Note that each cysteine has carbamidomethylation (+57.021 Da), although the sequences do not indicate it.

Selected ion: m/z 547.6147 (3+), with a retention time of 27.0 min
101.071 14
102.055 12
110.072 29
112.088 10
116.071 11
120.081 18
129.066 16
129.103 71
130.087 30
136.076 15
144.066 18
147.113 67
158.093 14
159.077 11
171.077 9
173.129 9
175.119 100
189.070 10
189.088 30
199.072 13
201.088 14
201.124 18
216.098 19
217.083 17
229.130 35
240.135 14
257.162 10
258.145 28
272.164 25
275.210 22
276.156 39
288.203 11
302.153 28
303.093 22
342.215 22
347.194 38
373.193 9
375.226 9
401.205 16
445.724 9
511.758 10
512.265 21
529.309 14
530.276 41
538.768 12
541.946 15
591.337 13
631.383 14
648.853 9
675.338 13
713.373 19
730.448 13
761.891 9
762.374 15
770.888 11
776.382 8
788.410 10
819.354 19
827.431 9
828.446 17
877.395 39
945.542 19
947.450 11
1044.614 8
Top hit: TNEDHVSQVQKVEK - 99%
PTMs: none
Theoretical neutral mass: 1639.8166 Da
Protein: IQ motif and SEC7 domain-containing protein 1 (IQSEC1, Q6DN90)
Position in protein: 714-727
Species: Homo sapiens
Observed mass: 1639.822 Da
Marked peaks: 129.103 y1-H2O, 147.113 y1, 276.156 y2, 130.087 y1-NH3, 110.072 imm H, 258.145 y2-H2O, 713.373 y12++, 216.098 b2, 945.542 y8, 541.946 p-NH3+++, 101.071 imm Q, 631.383 y5, 730.448 y6, 591.337 y10++, 199.072 b2-NH3, 102.055 imm E, 648.853 y11++, 761.891 y13-NH3++, 375.226 y3, 1044.614 y9

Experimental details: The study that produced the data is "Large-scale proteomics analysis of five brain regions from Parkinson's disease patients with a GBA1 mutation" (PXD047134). The sample originates from Homo sapiens. Sample conditions: material: brain tissue; clinical group: idiopathic Parkinson's disease. The proteins were cleaved with trypsin. Which instrument and fragmentation? Q Exactive HF and HCD.